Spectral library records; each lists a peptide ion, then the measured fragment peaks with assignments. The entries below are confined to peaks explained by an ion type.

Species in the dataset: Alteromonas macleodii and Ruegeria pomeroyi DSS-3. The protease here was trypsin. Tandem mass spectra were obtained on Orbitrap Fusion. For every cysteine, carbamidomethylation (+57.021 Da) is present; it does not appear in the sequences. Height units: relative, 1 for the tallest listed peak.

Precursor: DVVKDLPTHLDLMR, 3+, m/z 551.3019
[175.119,0.276] "y1+"; [187.108,1.000] "a2+"; [215.103,0.489] "b2+"; [228.170,0.115] "int. VK"; [357.213,0.130] "int. KDL";
[392.710,0.297] "y6++"; [419.243,0.372] "y3+"; [491.761,0.381] "y8++"; [534.270,0.383] "y4+"; [548.303,0.146] "y9++";
[557.293,0.118] "b5+"; [605.816,0.129] "y10++"; [647.354,0.571] "y5+"; [669.863,0.202] "y11++"; [670.370,0.298] "y11++ M+1";
[784.413,0.237] "y6+"; [885.460,0.160] "y7+"; [982.513,0.530] "y8+"
Estimated confidence: 99%

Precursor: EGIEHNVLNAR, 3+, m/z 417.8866
[158.092,0.173] "y1-NH3+"; [169.061,0.111] "b2-H2O+"; [175.119,0.472] "y1+"; [246.156,0.162] "y2+"; [249.098,0.204] "int. EH-H2O";
[252.109,0.122] "int. HN"; [267.108,0.135] "int. EH"; [343.172,0.205] "y3-NH3+"; [360.199,1.000] "y3+"; [412.231,0.119] "y7++";
[473.283,0.604] "y4+"; [548.245,0.184] "b5-H2O+"; [572.352,0.125] "y5+"; [662.289,0.608] "b6-H2O+"; [686.394,0.278] "y6+";
[761.357,0.183] "b7-H2O+"
Estimated confidence: 99%

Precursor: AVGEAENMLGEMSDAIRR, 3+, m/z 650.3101
[157.133,0.062] "int. AI-CO"; [159.077,0.091] "int. GE-CO"; [171.113,0.305] "b2+"; [173.092,0.159] "int. EA-CO"; [175.119,0.362] "y1+";
[185.128,0.076] "int. AI"; [187.071,0.186] "int. GE"; [201.087,0.111] "int. EA"; [228.134,0.116] "b3+"; [258.108,0.122] "int. GEA";
[315.129,0.067] "int. AEN"; [515.341,0.181] "y4+"; [517.756,0.091] "y9++"; [574.301,0.102] "y10++"; [639.812,0.070] "y11++";
[696.836,0.208] "y12++"; [761.361,0.148] "y13++"; [796.880,0.399] "y14++"; [861.394,0.076] "y15++"; [881.400,0.086] "y16-NH3++";
[889.911,1.000] "y16++"; [1017.477,0.131] "y9-NH3+"; [1130.560,0.065] "y10-NH3+"
Estimated confidence: 99%

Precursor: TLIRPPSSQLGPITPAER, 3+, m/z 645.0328
[155.081,0.172] "int. GP"; [175.119,0.384] "y1+"; [183.149,0.273] "int. PI-CO"; [187.144,0.934] "a2+"; [211.144,0.119] "int. PI";
[215.139,0.445] "b2+"; [392.221,0.213] "y7++"; [455.224,0.135] "y4-NH3+"; [472.251,0.624] "y4+"; [484.323,0.216] "b4+";
[573.298,0.633] "y5+"; [686.382,0.223] "y6+"; [783.435,0.897] "y7+"; [840.456,1.000] "y8+"; [852.491,0.167] "b8+";
[859.980,0.301] "y16++"; [952.557,0.173] "a9+"; [980.551,0.593] "b9+"; [1065.646,0.220] "a10+"; [1093.640,0.146] "b10+";
[1150.653,0.379] "b11+"
Estimated confidence: 99%